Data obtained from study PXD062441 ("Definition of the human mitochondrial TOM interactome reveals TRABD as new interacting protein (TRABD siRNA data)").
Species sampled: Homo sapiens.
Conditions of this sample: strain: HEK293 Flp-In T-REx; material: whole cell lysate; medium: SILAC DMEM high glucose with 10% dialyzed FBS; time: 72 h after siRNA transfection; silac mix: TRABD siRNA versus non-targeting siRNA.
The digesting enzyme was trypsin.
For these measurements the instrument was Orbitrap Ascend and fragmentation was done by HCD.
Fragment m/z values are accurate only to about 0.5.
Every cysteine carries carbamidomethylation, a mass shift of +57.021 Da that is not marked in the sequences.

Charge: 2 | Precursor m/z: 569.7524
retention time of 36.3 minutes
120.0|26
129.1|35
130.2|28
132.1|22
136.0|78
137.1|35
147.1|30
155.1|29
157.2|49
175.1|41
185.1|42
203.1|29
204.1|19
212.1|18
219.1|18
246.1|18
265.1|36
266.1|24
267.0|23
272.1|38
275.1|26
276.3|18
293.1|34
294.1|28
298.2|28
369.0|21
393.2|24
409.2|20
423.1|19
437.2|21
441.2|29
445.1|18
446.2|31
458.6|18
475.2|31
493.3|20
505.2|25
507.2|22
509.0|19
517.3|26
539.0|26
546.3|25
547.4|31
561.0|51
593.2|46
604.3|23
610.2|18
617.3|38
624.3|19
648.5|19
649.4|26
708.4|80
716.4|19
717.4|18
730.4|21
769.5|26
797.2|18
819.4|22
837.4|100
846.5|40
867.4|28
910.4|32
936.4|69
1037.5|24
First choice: TTVEDFCMK[+8.0142]
Confidence: 0.99
Modified residues: a heavy SILAC label on K9; Elemental formula: C41[13C]6H75N9[15N]2O17S2; Calculated monoisotopic mass: 1137.4926 Da; Precursor error: -2.0 ppm; Cleavages seen: 7 of 8; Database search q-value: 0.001; Protein match: Developmentally-regulated GTP-binding protein 1 (DRG1, Q9Y295); Position in protein: 316-324; Protein's organism: Homo sapiens; Order not fixed by the main ion series: C7-M8
Ion assignments: imm(F) 120.0, y1 155.1, a2 175.1, b2-H2O 185.1, b2 203.1, y3 446.2, b5 546.3, precursor-H2O++ 561.0, y4 593.2, y5 708.4, y6-H2O 819.4, y6 837.4, y7 936.4, y8 1037.5